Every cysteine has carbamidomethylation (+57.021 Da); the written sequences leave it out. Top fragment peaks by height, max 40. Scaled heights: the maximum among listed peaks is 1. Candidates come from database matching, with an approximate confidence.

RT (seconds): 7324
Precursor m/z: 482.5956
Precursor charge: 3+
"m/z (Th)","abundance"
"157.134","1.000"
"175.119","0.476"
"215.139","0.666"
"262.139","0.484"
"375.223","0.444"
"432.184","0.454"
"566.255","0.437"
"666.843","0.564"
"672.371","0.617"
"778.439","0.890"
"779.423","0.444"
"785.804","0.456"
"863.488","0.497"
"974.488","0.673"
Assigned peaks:
  262.14 y(2) +DK
  375.22 y(3) +L
  666.84 y(11)++
  215.14 b(2) +LT
Top hit: LTEKDLEEILDK
Assignment confidence: 0.90
Modifications: none | Chemical formula: C63H108N14O24 | Precursor error: -0.8 ppm | Matched intensity: 27% | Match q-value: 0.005 | Source protein: Uncharacterized protein (aq_397, O66716) | Location: 61-72 | Observed mass: 1444.765 Da

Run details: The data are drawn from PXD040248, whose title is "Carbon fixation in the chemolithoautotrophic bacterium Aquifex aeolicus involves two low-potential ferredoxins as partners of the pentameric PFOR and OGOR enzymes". organism=Aquifex aeolicus. Sample details: strain: VF5; material: cells; medium: SME mineral medium with H2/CO2 and thiosulfate; time: late exponential phase; extract: soluble fraction. Proteins were proteolysed with trypsin. The measurements used Q Exactive as the mass spectrometer and HCD for fragmentation.